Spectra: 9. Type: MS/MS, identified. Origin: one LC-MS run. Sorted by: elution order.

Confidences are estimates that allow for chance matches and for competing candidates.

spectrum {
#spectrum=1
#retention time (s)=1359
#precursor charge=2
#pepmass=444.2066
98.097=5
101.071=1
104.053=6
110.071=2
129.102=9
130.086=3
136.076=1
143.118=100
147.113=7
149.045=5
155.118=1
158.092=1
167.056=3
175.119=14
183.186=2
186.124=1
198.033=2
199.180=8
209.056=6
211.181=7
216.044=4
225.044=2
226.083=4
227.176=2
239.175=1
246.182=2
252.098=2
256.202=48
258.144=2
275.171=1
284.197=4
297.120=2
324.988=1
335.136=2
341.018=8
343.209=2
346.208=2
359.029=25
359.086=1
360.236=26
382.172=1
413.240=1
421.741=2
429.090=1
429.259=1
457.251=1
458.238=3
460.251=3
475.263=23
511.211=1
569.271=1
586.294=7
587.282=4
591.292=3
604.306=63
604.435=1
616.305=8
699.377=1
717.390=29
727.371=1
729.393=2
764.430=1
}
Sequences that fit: {"(pyro)-QNAMNAQK": "90%"}
Molecular formula: C35H58N12O13S | Theoretical neutral mass: 886.3967 Da | Cleavages seen: 6 of 7
Ion assignments:
| m/z | ion |
|---|---|
| 101.071 | immonium Q |
| 104.053 | immonium M |
| 129.102 | y1-H2O |
| 130.086 | y1-NH3 |
| 147.113 | y1 |
| 209.056 | b2-NH3 |
| 226.083 | b2 |
| 258.144 | y2-NH3 |
| 275.171 | y2 |
| 297.120 | b3 |
| 346.208 | y3 |
| 460.251 | y4 |
| 591.292 | y5 |

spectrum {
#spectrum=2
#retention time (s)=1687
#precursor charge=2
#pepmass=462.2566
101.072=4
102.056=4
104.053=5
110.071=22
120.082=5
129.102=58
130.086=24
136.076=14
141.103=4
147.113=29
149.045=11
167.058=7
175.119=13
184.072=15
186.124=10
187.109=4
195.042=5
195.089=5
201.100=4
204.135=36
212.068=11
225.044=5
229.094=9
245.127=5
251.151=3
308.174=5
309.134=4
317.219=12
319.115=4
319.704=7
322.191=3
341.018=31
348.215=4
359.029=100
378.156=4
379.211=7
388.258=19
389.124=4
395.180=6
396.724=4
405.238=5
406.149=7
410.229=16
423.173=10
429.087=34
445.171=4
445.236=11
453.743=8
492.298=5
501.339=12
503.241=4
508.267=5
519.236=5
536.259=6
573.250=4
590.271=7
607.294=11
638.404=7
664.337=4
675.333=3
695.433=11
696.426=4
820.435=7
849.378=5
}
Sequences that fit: {"NNGHIALGK": "99%"}
Molecular formula: C39H66N14O12 | Theoretical neutral mass: 922.4985 Da | Cleavages seen: 8 of 8
Ion assignments:
| m/z | ion |
|---|---|
| 110.071 | immonium H |
| 129.102 | y1-H2O |
| 130.086 | y1-NH3 |
| 147.113 | y1 |
| 186.124 | y2-H2O |
| 187.109 | y2-NH3 |
| 201.100 | a2 |
| 204.135 | y2 |
| 212.068 | b2-NH3 |
| 229.094 | b2 |
| 308.174 | internal-GHI |
| 309.134 | internal-NGH |
| 317.219 | y3 |
| 319.704 | y6++ |
| 322.191 | internal-HIA |
| 348.215 | y7++ |
| 379.211 | internal-GHIA |
| 388.258 | y4 |
| 395.180 | a4 |
| 396.724 | y8-NH3++ |
| 405.238 | y8++ |
| 406.149 | b4-NH3 |
| 423.173 | b4 |
| 453.743 | parent-NH3++ |
| 501.339 | y5 |
| 508.267 | a5 |
| 519.236 | b5-NH3 |
| 536.259 | b5 |
| 590.271 | b6-NH3 |
| 607.294 | b6 |
| 638.404 | y6 |
| 695.433 | y7 |

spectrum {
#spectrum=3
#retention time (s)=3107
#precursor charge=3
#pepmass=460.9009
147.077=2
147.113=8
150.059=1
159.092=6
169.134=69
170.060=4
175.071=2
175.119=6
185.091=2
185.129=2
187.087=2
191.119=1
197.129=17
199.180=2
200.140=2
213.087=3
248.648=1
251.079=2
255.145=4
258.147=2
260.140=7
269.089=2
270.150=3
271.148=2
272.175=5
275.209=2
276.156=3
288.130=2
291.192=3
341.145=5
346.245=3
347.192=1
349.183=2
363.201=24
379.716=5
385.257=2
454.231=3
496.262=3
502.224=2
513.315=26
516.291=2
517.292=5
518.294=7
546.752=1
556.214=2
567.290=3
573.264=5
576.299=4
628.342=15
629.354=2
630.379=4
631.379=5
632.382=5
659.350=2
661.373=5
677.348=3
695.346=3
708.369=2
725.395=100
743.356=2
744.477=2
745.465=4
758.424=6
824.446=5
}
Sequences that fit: {"RSEEALGAAFSSR": "90%"}
Molecular formula: C57H93N19O21 | Theoretical neutral mass: 1379.6793 Da | Cleavages seen: 7 of 12
Ion assignments:
| m/z | ion |
|---|---|
| 175.119 | y1 |
| 349.183 | y3 |
| 502.224 | b4 |
| 567.290 | y5 |
| 573.264 | b5 |
| 677.348 | y7-H2O |
| 695.346 | y7 |
| 743.356 | b7 |

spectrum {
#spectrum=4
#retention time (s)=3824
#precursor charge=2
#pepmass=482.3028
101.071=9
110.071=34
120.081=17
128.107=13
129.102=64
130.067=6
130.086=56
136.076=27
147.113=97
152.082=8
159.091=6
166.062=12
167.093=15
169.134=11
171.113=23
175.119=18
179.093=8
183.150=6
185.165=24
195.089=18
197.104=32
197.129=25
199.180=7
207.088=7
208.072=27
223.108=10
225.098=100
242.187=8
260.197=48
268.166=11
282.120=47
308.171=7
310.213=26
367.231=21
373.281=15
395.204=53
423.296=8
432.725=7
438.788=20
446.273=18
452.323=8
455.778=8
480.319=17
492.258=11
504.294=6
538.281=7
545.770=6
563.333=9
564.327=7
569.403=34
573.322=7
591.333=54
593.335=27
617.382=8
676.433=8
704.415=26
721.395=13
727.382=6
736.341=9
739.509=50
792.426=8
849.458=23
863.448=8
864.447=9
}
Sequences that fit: {"SHGLPVILK": "99%"}
Molecular formula: C45H78N12O11 | Theoretical neutral mass: 962.5913 Da | Cleavages seen: 8 of 8
Ion assignments:
| m/z | ion |
|---|---|
| 110.071 | immonium H |
| 129.102 | y1-H2O |
| 130.086 | y1-NH3 |
| 147.113 | y1 |
| 167.093 | internal-HG-CO |
| 169.134 | internal-PV-CO |
| 171.113 | internal-GL |
| 195.089 | internal-HG |
| 197.104 | a2 |
| 197.129 | internal-PV |
| 207.088 | b2-H2O |
| 225.098 | b2 |
| 242.187 | y2-H2O |
| 260.197 | y2 |
| 268.166 | internal-GLP |
| 282.120 | b3 |
| 308.171 | internal-HGL |
| 310.213 | internal-LPV |
| 367.231 | internal-GLPV |
| 373.281 | y3 |
| 395.204 | b4 |
| 423.296 | internal-LPVI |
| 438.788 | y8++ |
| 492.258 | b5 |
| 569.403 | y5 |
| 704.415 | b7 |
| 739.509 | y7 |

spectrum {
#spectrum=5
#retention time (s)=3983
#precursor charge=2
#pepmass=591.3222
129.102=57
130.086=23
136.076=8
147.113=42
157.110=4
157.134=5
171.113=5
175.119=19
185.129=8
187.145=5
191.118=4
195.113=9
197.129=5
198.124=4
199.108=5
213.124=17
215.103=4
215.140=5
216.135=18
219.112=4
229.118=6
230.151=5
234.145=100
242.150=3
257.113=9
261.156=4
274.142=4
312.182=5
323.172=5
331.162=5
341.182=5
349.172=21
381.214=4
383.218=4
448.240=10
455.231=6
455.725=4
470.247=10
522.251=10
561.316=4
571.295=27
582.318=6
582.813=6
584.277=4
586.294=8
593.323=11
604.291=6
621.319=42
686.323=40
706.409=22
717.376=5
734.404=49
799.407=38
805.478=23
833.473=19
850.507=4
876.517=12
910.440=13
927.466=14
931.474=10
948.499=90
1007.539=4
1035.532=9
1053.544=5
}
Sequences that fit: {"RFSMVIVDSK": "99%"}
Molecular formula: C52H88N14O15S | Theoretical neutral mass: 1180.6274 Da | Cleavages seen: 6 of 9
Ion assignments:
| m/z | ion |
|---|---|
| 129.102 | y1-H2O |
| 130.086 | y1-NH3 |
| 147.113 | y1 |
| 215.103 | internal-VD |
| 216.135 | y2-H2O |
| 234.145 | y2 |
| 331.162 | y3-H2O |
| 349.172 | y3 |
| 448.240 | y4 |
| 522.251 | b4 |
| 582.318 | parent-H2O++ |
| 582.813 | parent-NH3++ |
| 593.323 | a5 |
| 604.291 | b5-NH3 |
| 621.319 | b5 |
| 706.409 | a6 |
| 717.376 | b6-NH3 |
| 734.404 | b6 |
| 805.478 | a7 |
| 833.473 | b7 |
| 931.474 | b8-NH3 |
| 948.499 | b8 |
| 1007.539 | a9 |
| 1035.532 | b9 |

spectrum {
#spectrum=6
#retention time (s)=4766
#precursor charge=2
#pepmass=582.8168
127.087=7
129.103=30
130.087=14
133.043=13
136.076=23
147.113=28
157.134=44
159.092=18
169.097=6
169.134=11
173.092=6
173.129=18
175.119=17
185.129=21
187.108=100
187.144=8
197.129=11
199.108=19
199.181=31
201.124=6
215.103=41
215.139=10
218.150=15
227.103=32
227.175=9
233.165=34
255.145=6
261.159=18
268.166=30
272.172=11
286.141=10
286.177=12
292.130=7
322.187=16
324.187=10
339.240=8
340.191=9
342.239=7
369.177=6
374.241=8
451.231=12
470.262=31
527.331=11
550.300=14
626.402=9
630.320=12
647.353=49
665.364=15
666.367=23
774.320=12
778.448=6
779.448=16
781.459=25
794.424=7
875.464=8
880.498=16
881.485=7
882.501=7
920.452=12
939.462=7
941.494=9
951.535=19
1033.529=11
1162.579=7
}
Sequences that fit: {"DVATLYQNLK": "99%"}
Molecular formula: C52H85N13O17 | Theoretical neutral mass: 1163.6186 Da | Cleavages seen: 6 of 9
Ion assignments:
| m/z | ion |
|---|---|
| 129.103 | y1-H2O |
| 130.087 | y1-NH3 |
| 136.076 | immonium Y |
| 147.113 | y1 |
| 187.108 | a2 |
| 215.103 | b2 |
| 268.166 | internal-ATL-H2O |
| 286.141 | b3 |
| 286.177 | internal-ATL |
| 369.177 | b4-H2O |
| 374.241 | y3 |
| 665.364 | y5 |
| 778.448 | y6 |

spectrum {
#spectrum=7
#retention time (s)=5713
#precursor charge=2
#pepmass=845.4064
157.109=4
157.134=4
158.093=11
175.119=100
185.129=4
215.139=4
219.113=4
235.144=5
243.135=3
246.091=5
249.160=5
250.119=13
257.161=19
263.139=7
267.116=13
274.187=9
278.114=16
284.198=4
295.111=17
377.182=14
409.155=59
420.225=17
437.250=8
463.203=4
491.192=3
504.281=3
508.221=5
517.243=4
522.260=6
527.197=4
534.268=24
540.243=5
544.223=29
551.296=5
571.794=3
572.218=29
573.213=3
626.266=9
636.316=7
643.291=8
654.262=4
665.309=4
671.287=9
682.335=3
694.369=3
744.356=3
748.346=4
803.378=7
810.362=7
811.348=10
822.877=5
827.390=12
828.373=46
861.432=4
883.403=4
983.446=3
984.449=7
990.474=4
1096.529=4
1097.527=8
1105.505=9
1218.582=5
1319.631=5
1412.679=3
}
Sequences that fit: {"LEQTLDELEDSLER": "90%"}
Molecular formula: C70H116N18O30 | Theoretical neutral mass: 1688.8105 Da | Cleavages seen: 9 of 13
Ion assignments:
| m/z | ion |
|---|---|
| 157.109 | y1-H2O |
| 158.093 | y1-NH3 |
| 175.119 | y1 |
| 215.139 | a2 |
| 243.135 | b2 |
| 504.281 | y4 |
| 682.335 | b6-H2O |
| 748.346 | y6 |
| 861.432 | y7 |
| 990.474 | y8 |
| 1105.505 | y9 |
| 1218.582 | y10 |
| 1319.631 | y11 |

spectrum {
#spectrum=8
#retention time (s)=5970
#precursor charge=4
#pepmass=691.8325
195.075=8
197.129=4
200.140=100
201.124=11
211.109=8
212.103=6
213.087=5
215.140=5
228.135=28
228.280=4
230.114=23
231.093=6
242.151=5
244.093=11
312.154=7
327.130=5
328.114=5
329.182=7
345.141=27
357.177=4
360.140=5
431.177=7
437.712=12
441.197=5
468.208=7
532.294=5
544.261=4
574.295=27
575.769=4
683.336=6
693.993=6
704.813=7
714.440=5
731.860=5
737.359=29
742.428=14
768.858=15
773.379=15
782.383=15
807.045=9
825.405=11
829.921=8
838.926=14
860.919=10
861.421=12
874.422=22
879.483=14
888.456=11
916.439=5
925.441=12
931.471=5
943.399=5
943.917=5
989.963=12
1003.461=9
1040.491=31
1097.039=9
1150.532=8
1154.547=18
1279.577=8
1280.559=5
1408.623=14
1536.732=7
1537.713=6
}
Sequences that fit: {"NLTQDITEEALKEEFEHYGNVER": "99%"}
Molecular formula: C119H182N32O44 | Theoretical neutral mass: 2763.2988 Da | Cleavages seen: 17 of 22
Ion assignments:
| m/z | ion |
|---|---|
| 197.129 | internal-LT-H2O |
| 200.140 | a2 |
| 211.109 | b2-NH3 |
| 212.103 | internal-TQ-H2O |
| 215.140 | internal-LT |
| 228.135 | b2 |
| 230.114 | internal-TQ |
| 244.093 | internal-QD |
| 312.154 | b3-NH3 |
| 327.130 | internal-TQD-H2O |
| 329.182 | b3 |
| 345.141 | internal-TQD |
| 357.177 | internal-QDI |
| 360.140 | internal-TEE |
| 431.177 | internal-TEEA |
| 437.712 | y7++ |
| 574.295 | y5 |
| 575.769 | y9++ |
| 693.993 | y17+++ |
| 704.813 | y11++ |
| 737.359 | y6 |
| 768.858 | y12++ |
| 825.405 | y13++ |
| 860.919 | y14++ |
| 861.421 | y14++ isotope |
| 874.422 | y7 |
| 916.439 | y15-H2O++ |
| 925.441 | y15++ |
| 989.963 | y16++ |
| 1003.461 | y8 |
| 1040.491 | y17++ |
| 1097.039 | y18++ |
| 1150.532 | y9 |
| 1154.547 | y19++ |
| 1279.577 | y10 |
| 1408.623 | y11 |

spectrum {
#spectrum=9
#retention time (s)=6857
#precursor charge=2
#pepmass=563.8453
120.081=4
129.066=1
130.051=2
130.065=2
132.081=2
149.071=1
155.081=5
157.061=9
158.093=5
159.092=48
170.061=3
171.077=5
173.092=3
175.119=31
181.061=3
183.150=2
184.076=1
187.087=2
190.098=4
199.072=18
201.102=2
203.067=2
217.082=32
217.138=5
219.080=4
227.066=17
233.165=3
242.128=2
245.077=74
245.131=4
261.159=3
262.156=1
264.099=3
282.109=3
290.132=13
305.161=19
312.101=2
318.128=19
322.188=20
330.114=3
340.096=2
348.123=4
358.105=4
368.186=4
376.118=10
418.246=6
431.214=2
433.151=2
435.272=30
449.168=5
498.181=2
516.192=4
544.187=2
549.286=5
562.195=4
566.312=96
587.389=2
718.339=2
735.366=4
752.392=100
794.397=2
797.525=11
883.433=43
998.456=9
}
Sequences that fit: {"(ac)-SSLPIVSIIR": "90%"}
Molecular formula: C51H91N13O15 | Theoretical neutral mass: 1125.6758 Da | Cleavages seen: 5 of 9
Ion assignments:
| m/z | ion |
|---|---|
| 130.051 | b1 |
| 158.093 | y1-NH3 |
| 175.119 | y1 |
| 199.072 | b2-H2O |
| 217.082 | b2 |
| 587.389 | y5 |
| 797.525 | y7 |

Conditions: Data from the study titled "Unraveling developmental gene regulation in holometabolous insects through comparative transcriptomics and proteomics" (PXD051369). The sample was sourced from Bombyx mori. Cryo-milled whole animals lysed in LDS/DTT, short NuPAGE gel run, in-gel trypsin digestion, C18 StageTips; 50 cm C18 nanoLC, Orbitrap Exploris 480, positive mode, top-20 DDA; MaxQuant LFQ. The sample: material: whole animal; time: egg, freshly laid (white); stage: egg. The peptides come from proteins digested with trypsin. Spectra were recorded on Orbitrap Exploris 480 using HCD fragmentation.